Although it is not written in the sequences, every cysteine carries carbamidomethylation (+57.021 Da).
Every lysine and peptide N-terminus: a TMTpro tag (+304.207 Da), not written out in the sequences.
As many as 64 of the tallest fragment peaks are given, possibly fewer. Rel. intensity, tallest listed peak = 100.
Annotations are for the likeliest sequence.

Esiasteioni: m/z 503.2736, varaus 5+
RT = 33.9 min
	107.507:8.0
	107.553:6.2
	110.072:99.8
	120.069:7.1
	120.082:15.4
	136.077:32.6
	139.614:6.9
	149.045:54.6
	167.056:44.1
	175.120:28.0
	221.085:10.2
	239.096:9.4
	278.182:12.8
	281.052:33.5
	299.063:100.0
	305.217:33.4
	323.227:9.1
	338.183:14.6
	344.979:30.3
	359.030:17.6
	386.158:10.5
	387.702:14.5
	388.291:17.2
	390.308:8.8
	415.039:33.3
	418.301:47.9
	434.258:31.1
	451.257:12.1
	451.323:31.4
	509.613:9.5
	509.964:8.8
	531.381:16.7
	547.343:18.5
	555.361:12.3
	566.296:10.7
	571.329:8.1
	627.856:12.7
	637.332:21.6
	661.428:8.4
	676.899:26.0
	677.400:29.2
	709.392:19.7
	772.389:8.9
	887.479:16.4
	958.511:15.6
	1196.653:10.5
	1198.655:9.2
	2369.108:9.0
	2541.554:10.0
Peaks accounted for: 175.120 [y1]; 338.183 [y2]; 566.296 [y4]; 637.332 [y5]; 387.702 [y6++]; 887.479 [y7]; 958.511 [y8]; 434.258 [b1]; 547.343 [b2]; 627.856 [b5++]; 709.392 [b6++]; 110.072 [imm. H]; 136.077 [imm. Y]; 305.217 [whole tag]
Leading candidate: EICDKYHAIHADIYR [99%]
Modifications: only the fixed ones
Theoretical neutral mass: 2511.3190 Da
Explained intensity: 35%
Source protein: Methionine--tRNA ligase, cytoplasmic (Mars1, Q68FL6)
Protein positions: 333-347
Observed mass: 2511.332 Da

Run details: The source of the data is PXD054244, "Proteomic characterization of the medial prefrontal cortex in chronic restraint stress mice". Sample species: Mus musculus. Conditions of this sample: material: medial prefrontal cortex. Digested with trypsin. Acquired on Orbitrap Fusion Lumos.